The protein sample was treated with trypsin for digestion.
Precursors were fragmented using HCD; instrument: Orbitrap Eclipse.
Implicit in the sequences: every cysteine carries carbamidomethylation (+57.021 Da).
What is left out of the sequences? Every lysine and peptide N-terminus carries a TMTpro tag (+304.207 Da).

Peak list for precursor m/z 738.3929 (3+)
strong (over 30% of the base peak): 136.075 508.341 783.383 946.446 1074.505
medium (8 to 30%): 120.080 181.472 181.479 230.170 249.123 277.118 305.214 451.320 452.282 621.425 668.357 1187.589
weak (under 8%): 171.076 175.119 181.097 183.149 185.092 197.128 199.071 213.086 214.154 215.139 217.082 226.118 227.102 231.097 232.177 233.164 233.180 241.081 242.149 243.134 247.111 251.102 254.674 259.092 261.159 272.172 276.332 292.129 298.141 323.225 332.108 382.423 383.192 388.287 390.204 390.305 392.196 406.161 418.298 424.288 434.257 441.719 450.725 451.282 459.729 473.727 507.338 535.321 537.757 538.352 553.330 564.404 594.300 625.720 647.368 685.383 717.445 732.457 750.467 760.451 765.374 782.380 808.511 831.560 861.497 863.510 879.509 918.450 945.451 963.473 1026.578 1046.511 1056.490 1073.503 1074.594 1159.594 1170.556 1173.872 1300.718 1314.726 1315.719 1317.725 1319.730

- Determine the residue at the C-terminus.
  Lysine, i.e. K.

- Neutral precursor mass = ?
  That works out to 2212.157 Da: (m/z − 1.00728) × 3.

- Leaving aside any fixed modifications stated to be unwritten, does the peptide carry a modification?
  Nope.

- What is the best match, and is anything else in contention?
  FTDDYQLFEELGK
Certainty: high

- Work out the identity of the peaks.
  451.320 = y1, 508.341 = y2, 254.674 = y2^2, 621.425 = y3, 750.467 = y4, 879.509 = y5, 1026.578 = y6, 452.282 = b1, 553.330 = b2, 668.357 = b3, 783.383 = b4, 946.446 = b5, 1074.505 = b6, 1187.589 = b7, 732.457 = y4-18, 861.497 = y5-18, 535.321 = b2-18, 765.374 = b4-18, 1056.490 = b6-18, 1170.556 = b7-17, 424.288 = a1, 918.450 = a5, 1046.511 = a6, 1159.594 = a7, 199.071 = TD-18 internal, 214.154 = QL-28 internal, 215.139 = EL-28 internal, 217.082 = TD internal, 231.097 = EE-28 internal, 233.164 = LF-28 internal, 241.081 = EE-18 internal, 242.149 = QL internal, 243.134 = EL internal, 249.123 = FE-28 internal, 259.092 = EE internal, 261.159 = LF internal, 277.118 = FE internal, 292.129 = YQ internal, 332.108 = TDD internal, 390.204 = LFE internal, 406.161 = FEE internal, 120.080 = F immonium, 136.075 = Y immonium, 305.214 = whole tag

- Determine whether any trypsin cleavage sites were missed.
  No site was missed.

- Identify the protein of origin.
  Calcium/calmodulin-dependent protein kinase type II subunit gamma (CAMK2G, Q13555, Homo sapiens), residues 10 to 22 (not unique: other genes encoding it, 1).

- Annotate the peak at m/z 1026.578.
  m/z 1026.578: y6, the last 6 residues (FEELGK), charge 1+.

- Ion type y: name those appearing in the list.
  y1, y2, y3, y4, y5 and y6.